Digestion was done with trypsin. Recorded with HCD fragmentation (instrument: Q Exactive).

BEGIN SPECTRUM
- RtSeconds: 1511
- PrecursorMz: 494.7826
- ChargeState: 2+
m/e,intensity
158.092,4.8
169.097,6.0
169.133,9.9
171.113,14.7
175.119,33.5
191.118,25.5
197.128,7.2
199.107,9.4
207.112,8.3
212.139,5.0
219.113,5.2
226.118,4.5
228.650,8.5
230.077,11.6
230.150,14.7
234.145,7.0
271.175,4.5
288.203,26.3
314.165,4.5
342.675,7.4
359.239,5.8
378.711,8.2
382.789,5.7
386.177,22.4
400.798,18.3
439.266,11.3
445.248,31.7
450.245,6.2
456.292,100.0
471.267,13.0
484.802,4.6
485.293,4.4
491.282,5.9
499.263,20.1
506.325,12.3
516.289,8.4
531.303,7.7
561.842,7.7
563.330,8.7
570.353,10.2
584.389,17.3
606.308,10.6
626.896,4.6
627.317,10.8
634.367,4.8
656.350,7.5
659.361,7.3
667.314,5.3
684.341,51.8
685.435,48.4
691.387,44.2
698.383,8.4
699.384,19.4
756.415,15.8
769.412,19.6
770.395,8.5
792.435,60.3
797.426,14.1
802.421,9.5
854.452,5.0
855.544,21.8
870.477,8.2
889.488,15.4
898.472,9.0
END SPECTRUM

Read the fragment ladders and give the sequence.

Neutral precursor mass: 987.551 Da, from m/z 494.7826 at charge 2+.

For the y series, read from the C-terminus and start from water plus a proton (19.018):
y1 175.119: +156.101 = R
y3 450.245: +275.126 = perhaps F + Q, or K + M(+15.99) (order unknown)
y4 563.330: +113.085 = L/I
y5 634.367: +71.037 = A
y6 691.387: +57.020 = G
y7 792.435: +101.048 = T
y8 889.488: +97.053 = P
Delta mass, final y ion to intact peptide (MH+): 99.07 = V

Result: VPTGAL<275.126>R, incomplete where a mass is shown. Leu and Ile weigh the same, so both are written L.

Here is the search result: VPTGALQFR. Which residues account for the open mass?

275.126 = QF (calculated 275.127)
Calculated mass 987.550 Da; observed 987.551 Da.

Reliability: 99%
Matched peaks: 158.092 (y1-NH3), 169.133 (a2), 175.119 (y1), 197.128 (b2), 445.248 (y8++), 450.245 (y3), 563.330 (y4), 634.367 (y5), 691.387 (y6), 792.435 (y7), 797.426 (b8-NH3), 889.488 (y8)